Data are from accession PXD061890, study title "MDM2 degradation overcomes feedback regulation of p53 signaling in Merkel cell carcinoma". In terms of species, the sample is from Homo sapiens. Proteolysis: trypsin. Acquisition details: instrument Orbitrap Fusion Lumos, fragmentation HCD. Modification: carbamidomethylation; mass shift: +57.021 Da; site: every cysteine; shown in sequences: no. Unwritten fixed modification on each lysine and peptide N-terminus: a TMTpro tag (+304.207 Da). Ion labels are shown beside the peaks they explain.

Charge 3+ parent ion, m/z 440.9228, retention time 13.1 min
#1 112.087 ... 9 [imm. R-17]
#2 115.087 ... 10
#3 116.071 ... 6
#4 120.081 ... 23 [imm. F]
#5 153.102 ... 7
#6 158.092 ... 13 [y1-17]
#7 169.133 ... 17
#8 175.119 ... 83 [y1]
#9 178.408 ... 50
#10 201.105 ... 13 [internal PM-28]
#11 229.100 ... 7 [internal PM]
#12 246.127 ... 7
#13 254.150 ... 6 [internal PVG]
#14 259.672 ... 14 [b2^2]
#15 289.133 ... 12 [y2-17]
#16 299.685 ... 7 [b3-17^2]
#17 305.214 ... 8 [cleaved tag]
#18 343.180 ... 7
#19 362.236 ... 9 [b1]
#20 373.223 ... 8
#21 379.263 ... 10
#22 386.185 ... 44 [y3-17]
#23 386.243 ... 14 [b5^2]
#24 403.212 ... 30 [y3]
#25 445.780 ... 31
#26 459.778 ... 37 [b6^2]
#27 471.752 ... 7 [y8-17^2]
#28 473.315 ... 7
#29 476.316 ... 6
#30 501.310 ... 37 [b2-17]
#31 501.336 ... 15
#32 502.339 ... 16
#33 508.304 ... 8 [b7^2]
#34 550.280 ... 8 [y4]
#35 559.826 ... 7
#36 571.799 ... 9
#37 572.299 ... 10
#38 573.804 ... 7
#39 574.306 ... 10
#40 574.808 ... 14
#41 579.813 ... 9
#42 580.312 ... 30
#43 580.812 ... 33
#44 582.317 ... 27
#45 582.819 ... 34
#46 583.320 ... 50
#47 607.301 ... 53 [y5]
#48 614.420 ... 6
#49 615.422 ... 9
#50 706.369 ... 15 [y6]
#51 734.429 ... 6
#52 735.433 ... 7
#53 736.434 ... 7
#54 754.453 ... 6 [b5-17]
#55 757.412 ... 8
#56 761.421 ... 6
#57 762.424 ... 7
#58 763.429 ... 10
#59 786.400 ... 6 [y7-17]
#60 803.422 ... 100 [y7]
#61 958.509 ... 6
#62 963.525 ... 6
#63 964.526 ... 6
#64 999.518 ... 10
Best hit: GRPVGFPMR
Assignment confidence: secure
Modifications: only the fixed ones; Calculated monoisotopic mass: 1319.7457 Da; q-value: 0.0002; Taxon: Homo sapiens; Neutral mass: 1319.747 Da; Order not shown by the fragments: none